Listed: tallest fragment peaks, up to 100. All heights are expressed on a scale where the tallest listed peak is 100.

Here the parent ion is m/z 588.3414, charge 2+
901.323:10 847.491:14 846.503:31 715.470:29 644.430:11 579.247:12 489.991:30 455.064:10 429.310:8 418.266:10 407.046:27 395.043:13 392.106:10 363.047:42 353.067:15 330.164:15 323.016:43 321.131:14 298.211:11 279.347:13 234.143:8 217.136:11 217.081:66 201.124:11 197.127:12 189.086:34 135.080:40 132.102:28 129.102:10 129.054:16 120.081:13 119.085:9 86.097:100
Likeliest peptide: SELMAILALSK
Reliability: 0.99
Monoisotopic mass: 1174.6631 Da; Explained intensity: 46%; Cleavages seen: 6 of 10; Observed mass: 1174.668 Da; Order taken from the database: S1-E2, A8-L9, S10-K11
Identified fragments:
234.14  y2
418.27  y4
644.43  y6
715.47  y7
846.50  y8
217.08  b2
330.16  b3
129.10  y1-H2O
189.09  a2
201.12  internal-LS
298.21  internal-AIL
86.10  imm(L/I)

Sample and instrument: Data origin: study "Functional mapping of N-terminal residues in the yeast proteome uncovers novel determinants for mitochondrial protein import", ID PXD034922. Sample source (organism): Saccharomyces cerevisiae. Recorded for this sample: strain: BY4741; material: cells; genotype: MAK3-protein A tagged; treatment: bait Mak3p (NatC); extract: IgG affinity purification of translating ribosomes (sel-TRAP). Proteins were proteolysed with trypsin. Spectra were recorded on Q Exactive using HCD fragmentation.